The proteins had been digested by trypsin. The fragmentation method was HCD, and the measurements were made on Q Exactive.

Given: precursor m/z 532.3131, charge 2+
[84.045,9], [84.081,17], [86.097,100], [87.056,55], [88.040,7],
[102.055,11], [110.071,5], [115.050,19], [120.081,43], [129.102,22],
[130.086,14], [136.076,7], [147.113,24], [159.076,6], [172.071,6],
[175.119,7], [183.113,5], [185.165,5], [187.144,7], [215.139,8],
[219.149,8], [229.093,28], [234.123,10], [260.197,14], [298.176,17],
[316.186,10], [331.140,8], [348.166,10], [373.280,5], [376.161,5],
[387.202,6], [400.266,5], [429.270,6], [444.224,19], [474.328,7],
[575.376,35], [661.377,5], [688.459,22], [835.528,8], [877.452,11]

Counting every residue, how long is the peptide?
Peptide length = 10 residues.

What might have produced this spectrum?
GGNFITTLIK [0.99]

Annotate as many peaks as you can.
m/z 84.08: imm K-17
m/z 86.10: imm L/I
m/z 87.06: a2
m/z 115.05: b2
m/z 120.08: imm F
m/z 129.10: y1-18
m/z 130.09: y1-17
m/z 147.11: y1
m/z 172.07: internal GN
m/z 187.14: internal IT-28
m/z 215.14: internal IT
m/z 229.09: b3
m/z 260.20: y2
m/z 298.18: internal ITT-18
m/z 316.19: internal ITT
m/z 348.17: a4
m/z 373.28: y3
m/z 376.16: b4
m/z 429.27: internal ITTL
m/z 474.33: y4
m/z 575.38: y5
m/z 688.46: y6
m/z 835.53: y7